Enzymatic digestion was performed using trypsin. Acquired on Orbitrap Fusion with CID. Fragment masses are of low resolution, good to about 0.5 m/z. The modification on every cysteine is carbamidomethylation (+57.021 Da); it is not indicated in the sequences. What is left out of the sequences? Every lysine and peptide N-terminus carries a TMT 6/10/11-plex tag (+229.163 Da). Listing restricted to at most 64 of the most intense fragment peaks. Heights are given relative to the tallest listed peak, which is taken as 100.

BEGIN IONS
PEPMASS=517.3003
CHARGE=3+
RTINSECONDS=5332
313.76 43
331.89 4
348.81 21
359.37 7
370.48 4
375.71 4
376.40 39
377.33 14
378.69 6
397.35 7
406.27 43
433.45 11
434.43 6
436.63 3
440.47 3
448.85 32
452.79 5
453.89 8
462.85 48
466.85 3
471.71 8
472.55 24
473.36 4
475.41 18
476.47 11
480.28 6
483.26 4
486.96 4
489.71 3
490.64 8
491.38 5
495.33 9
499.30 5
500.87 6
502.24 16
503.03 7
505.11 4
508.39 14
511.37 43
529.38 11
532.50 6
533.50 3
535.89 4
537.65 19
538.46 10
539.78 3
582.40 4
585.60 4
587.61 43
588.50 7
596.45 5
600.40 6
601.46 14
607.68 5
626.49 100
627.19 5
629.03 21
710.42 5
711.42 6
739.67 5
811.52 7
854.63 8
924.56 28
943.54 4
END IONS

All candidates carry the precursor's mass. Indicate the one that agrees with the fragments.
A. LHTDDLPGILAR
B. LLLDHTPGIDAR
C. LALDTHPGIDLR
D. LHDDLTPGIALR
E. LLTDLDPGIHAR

A, i.e. LHTDDLPGILAR. The b and y ion matches total 18 for A, 3 for B, 2 for C, 13 for D and 0 for E.

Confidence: very strong, 99%
Peak identities:
mz,ion
313.76,y6^2
348.81,b4^2
359.37,y3
370.48,y7^2
406.27,b5^2
462.85,b6^2
472.55,y4
473.36,y4 isotope
480.28,b2
502.24,b7-H2O^2
529.38,y5
535.89,y10^2
587.61,b9-H2O^2
626.49,y6
739.67,y7
811.52,b5
854.63,y8
924.56,b6